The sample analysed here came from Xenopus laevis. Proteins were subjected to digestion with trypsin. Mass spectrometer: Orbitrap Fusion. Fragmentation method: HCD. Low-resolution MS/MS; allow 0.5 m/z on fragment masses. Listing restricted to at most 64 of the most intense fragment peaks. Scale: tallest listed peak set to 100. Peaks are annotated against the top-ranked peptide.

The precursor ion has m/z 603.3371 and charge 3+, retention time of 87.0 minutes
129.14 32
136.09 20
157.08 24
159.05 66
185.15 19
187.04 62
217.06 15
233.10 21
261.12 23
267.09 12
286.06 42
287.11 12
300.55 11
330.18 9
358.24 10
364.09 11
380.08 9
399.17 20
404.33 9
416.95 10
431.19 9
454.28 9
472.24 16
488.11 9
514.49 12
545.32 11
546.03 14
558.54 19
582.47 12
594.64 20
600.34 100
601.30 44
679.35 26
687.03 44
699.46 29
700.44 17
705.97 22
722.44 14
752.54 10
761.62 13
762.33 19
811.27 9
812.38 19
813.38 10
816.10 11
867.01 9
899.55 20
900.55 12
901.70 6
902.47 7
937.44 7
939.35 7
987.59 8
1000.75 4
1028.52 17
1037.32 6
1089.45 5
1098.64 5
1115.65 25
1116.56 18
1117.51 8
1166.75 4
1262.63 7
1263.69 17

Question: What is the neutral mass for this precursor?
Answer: 1806.989 Da, calculated as (m/z − 1.00728) × 3.

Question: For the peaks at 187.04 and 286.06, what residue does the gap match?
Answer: The step is 99.02; valine (V) has residue mass 99.07 and matches it.

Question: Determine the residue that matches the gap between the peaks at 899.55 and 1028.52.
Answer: A residue mass of 129.04, that of glutamate (E), matches the observed gap of 128.97.

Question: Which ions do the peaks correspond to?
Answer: 600.34 (y5), 699.46 (y6 +V), 812.38 (y7 +L), 899.55 (y8 +S), 1028.52 (y9 +E), 1115.65 (y10 +S), 558.54 (y10++), 1262.63 (y11 +F), 187.04 (b2 +DA), 286.06 (b3 +V), 399.17 (b4 +L), 129.14 (y1-H2O), 1098.64 (y10-NH3), 159.05 (a2), 300.55 (y8+++ or y5++), 762.33 (b7-H2O or y13++), 601.30 (y5 isotope), 700.44 (y6 isotope), 813.38 (y7 isotope), 900.55 (y8 isotope), 1116.56 (y10 isotope)

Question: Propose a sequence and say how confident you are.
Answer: DAVLFFSESLVPTVRK
Probability: 0.99

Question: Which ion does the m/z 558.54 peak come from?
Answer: The annotation at m/z 558.54 is y10++, which stands for the last 10 residues (SESLVPTVRK), charge 2+.